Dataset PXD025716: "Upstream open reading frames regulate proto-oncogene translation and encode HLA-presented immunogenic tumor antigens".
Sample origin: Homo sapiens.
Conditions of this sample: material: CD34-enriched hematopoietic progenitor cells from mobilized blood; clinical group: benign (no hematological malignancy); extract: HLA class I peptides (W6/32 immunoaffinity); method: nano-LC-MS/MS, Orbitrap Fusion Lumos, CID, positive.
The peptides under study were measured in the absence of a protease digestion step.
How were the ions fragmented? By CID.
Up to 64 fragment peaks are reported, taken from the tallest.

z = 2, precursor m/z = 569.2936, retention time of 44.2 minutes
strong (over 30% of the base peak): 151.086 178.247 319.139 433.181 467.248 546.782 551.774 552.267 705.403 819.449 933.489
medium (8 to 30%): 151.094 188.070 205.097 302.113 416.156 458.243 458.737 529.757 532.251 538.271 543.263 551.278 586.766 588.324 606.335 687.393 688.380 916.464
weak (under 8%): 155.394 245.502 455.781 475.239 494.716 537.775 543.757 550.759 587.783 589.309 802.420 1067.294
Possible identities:
- QVHQIVNNW, 99%
Molecular formula: C51H76N16O14 | Monoisotopic mass: 1136.5727 Da | Mass error: -0.0 ppm | Matched intensity: 46% | Protein: Mediator of RNA polymerase II transcription subunit 12 (MED12, Q93074) | Residues: 1506-1514 | Neutral mass: 1136.573 Da | Residues whose order the peaks leave open: Q1-I5
Fragment ions:
- y1, 205.10
- y2-NH3, 302.11
- y2, 319.14
- y3-NH3, 416.16
- y3, 433.18
- b8-H2O(2+), 458.24
- b8-NH3(2+), 458.74
- b8(2+), 467.25
- b4-H2O, 475.24
- y4, 532.25
- b5-H2O, 588.32
- b5-NH3, 589.31
- b5, 606.34
- b6-H2O, 687.39
- b6-NH3, 688.38
- b6, 705.40
- b7-NH3, 802.42
- b7, 819.45
- b8-NH3, 916.46
- b8, 933.49